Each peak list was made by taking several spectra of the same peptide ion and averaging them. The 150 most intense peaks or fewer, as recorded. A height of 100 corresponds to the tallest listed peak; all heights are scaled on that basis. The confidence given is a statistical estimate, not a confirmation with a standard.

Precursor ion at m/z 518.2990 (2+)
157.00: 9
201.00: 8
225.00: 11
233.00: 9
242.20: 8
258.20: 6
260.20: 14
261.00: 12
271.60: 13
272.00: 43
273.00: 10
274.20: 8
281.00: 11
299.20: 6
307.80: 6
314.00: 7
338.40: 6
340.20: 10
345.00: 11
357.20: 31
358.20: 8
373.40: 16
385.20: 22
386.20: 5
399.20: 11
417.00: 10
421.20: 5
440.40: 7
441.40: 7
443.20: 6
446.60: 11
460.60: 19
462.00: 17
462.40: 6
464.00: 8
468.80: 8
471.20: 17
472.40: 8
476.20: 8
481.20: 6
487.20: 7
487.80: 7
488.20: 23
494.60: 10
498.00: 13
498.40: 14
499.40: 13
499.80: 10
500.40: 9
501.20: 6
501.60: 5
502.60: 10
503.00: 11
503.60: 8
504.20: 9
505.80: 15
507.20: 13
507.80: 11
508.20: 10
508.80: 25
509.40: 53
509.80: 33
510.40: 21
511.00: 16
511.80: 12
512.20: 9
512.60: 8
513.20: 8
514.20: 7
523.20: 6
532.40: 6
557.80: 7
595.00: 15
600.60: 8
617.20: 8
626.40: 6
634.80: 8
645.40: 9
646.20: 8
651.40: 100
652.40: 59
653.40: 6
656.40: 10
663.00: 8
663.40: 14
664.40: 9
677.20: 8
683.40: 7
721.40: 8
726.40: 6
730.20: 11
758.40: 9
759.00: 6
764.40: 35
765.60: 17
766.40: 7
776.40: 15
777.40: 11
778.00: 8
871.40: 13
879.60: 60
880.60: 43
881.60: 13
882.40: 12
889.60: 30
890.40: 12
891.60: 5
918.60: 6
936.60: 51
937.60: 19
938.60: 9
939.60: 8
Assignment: VGDLMFLLK
Assignment confidence: near certain, 99%
Modifications: none
Formula: C49H82N10O12S
Explained intensity: 39%
Order not shown by the fragments: M5-F6
Marked peaks:
* 260.20 = y2+
* 373.40 = y3+
* 651.40 = y5+
* 764.40 = y6+
* 879.60 = y7+
* 936.60 = y8+
* 157.00 = b2+
* 272.00 = b3+
* 385.20 = b4+
* 663.40 = b6+
* 776.40 = b7+
* 889.60 = b8+
* 242.20 = y2-H2O+
* 918.60 = y8-H2O+
* 645.40 = b6-H2O+
* 758.40 = b7-H2O+
* 871.40 = b8-H2O+
* 509.40 = p-H2O++
* 386.20 = b4+ iso1
* 765.60 = y6+ iso1
* 880.60 = y7+ iso1
* 890.40 = b8+ iso1
* 937.60 = y8+ iso1

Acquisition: Organism of origin: Danio rerio. MS/MS fragmentation: CID. Fragment m/z values are accurate only to about 0.5.